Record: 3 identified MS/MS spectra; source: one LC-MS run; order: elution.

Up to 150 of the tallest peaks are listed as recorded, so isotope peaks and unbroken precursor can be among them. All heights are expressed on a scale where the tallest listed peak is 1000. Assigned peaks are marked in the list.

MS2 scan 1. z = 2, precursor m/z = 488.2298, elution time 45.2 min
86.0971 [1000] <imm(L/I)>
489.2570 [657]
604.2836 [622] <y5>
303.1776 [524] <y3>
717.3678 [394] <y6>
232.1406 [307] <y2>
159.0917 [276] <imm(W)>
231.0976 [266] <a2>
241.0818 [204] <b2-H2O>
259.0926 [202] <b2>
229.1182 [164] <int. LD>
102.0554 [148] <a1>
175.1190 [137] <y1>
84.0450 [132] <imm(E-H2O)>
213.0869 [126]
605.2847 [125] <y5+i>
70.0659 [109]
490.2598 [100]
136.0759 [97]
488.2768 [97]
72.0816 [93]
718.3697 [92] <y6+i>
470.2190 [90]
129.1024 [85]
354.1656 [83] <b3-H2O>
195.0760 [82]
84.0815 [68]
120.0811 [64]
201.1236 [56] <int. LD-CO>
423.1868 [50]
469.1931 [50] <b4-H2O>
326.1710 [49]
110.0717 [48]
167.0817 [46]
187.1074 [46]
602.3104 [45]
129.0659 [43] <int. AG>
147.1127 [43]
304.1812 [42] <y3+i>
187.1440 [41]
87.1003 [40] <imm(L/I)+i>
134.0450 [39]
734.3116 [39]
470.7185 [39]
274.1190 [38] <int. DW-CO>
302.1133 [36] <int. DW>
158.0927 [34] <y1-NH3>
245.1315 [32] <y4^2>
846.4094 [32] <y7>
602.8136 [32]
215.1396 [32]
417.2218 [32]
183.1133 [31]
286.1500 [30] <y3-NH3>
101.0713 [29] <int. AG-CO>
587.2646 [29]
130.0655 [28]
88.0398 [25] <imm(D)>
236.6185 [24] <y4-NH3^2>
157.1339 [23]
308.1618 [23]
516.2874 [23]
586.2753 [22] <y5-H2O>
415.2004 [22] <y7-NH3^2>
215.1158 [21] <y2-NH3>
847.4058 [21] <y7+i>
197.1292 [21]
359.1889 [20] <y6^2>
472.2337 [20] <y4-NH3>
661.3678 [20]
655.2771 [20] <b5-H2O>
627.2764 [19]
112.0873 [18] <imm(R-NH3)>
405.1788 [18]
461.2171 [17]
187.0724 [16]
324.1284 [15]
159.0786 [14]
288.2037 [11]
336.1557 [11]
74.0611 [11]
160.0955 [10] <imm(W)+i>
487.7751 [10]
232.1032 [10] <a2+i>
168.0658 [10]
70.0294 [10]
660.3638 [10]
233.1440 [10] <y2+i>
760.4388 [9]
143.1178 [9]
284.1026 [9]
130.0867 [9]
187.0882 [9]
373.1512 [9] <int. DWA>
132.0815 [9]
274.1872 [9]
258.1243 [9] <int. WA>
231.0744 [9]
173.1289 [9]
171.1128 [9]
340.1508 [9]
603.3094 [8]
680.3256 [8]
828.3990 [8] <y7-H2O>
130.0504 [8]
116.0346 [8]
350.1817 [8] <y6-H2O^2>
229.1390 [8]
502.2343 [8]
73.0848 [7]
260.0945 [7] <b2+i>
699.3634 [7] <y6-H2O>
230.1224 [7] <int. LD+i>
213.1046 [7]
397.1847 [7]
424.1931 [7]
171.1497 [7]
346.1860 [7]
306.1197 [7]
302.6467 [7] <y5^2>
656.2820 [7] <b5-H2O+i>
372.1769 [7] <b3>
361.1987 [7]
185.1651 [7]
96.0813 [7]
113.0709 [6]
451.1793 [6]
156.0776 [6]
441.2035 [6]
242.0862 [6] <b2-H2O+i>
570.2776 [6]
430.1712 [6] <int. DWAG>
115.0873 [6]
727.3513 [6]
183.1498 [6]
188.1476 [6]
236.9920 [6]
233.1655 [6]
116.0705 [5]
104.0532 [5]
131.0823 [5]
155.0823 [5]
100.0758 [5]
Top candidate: EELDWAGR 0.99
Calculated monoisotopic mass: 974.4458 Da | Explained intensity: 65% | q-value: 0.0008

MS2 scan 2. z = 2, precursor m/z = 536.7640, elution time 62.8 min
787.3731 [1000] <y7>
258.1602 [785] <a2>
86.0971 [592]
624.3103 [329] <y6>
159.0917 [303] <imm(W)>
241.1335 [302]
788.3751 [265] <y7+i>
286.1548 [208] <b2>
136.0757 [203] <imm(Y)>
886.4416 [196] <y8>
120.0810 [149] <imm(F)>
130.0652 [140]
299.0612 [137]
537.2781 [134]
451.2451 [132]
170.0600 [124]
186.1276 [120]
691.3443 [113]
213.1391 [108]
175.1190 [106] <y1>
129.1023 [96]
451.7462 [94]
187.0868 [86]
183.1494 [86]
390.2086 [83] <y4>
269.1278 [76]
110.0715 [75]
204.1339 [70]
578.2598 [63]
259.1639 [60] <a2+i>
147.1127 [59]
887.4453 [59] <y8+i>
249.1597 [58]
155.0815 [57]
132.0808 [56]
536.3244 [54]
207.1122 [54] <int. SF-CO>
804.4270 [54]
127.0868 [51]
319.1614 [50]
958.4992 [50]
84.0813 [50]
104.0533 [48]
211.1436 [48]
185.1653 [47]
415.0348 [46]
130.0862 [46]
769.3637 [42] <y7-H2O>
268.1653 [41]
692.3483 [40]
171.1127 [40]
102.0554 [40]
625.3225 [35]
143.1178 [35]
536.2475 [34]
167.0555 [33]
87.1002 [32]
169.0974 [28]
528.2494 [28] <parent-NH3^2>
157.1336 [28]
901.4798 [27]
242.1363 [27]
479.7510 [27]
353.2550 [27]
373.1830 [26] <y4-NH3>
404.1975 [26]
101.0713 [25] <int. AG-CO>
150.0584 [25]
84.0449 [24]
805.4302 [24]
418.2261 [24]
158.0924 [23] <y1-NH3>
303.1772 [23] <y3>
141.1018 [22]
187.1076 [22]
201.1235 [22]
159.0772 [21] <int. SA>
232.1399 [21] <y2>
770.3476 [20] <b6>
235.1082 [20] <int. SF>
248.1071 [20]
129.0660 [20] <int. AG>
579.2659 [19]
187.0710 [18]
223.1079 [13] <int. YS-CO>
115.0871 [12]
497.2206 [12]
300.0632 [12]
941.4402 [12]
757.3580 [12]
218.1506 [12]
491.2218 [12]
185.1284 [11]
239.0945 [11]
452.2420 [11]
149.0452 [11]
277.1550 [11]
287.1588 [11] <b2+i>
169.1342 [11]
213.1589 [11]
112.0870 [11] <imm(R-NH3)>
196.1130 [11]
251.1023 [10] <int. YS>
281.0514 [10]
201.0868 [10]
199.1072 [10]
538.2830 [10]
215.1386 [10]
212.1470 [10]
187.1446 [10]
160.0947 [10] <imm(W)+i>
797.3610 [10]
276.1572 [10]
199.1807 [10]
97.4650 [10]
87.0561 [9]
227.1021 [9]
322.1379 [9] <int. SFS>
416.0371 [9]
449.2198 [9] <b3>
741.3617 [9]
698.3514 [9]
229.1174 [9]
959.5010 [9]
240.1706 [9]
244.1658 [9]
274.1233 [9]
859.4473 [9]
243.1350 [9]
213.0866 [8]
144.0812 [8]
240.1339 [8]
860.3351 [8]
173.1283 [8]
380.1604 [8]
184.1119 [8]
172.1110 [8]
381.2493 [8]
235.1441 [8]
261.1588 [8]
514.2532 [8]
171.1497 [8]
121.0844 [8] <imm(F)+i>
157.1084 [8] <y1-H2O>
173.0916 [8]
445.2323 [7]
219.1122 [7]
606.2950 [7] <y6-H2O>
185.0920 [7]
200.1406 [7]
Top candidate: WVYSFSAGR 0.99
Calculated monoisotopic mass: 1071.5138 Da | Explained intensity: 48% | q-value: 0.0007

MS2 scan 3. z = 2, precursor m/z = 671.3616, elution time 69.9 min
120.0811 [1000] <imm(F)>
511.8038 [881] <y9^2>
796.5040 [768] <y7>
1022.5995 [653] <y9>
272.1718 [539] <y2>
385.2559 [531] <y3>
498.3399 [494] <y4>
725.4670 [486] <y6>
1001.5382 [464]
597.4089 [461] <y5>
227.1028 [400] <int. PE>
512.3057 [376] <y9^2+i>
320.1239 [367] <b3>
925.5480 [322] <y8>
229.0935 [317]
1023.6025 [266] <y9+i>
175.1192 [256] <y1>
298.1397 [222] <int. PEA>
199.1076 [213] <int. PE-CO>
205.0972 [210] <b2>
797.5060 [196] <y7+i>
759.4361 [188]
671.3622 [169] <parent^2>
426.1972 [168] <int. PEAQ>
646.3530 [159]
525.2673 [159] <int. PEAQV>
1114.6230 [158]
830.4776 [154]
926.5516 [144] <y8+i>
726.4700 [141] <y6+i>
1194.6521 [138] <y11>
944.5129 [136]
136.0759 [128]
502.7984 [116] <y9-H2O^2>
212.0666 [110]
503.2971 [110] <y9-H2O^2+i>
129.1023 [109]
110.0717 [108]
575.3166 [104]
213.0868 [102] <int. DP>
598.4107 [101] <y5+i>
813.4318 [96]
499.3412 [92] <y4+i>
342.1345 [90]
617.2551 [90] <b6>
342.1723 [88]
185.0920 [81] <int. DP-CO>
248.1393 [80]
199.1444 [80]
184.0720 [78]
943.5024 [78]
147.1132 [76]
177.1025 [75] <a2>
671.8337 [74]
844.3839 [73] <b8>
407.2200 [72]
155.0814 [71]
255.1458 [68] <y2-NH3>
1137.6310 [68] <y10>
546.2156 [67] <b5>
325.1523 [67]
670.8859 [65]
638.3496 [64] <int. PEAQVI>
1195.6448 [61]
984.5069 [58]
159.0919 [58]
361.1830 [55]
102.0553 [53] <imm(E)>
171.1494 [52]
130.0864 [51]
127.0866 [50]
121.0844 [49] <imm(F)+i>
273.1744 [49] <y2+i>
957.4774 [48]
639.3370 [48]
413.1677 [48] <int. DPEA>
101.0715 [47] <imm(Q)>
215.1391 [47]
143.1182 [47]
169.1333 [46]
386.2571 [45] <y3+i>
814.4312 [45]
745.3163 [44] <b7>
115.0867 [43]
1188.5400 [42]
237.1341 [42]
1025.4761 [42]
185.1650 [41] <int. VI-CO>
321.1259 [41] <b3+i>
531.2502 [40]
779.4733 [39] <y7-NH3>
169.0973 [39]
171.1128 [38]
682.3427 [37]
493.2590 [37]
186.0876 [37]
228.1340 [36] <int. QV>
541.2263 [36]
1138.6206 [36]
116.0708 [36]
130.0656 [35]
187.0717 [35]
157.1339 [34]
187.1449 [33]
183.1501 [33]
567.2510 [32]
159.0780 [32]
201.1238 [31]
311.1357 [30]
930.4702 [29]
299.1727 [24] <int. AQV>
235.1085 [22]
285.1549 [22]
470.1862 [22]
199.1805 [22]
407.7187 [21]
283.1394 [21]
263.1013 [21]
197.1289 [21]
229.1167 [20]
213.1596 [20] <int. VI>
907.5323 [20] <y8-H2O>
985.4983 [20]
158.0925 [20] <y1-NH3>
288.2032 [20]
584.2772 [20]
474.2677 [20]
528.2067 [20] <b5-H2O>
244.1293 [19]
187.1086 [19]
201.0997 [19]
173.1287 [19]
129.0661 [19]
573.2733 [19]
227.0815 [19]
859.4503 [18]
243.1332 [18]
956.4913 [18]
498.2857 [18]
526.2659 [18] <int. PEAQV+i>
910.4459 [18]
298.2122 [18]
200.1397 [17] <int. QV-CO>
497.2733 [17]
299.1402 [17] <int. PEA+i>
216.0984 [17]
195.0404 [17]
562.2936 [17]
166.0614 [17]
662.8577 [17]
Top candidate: FGDPEAQVILPR 0.99
Calculated monoisotopic mass: 1340.7089 Da | Explained intensity: 68% | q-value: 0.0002

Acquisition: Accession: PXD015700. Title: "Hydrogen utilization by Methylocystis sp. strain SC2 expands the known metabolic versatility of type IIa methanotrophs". Sample organism: Methylocystis hydrogenophila. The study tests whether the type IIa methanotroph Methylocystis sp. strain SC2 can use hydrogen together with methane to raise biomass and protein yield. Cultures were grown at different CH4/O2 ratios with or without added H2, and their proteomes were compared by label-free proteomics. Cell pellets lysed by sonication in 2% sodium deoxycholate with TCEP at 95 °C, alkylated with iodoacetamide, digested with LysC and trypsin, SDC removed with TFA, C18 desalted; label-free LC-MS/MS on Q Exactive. The sample: strain: SC2; material: cells. Proteolytic enzyme: trypsin. Instrument = Q Exactive.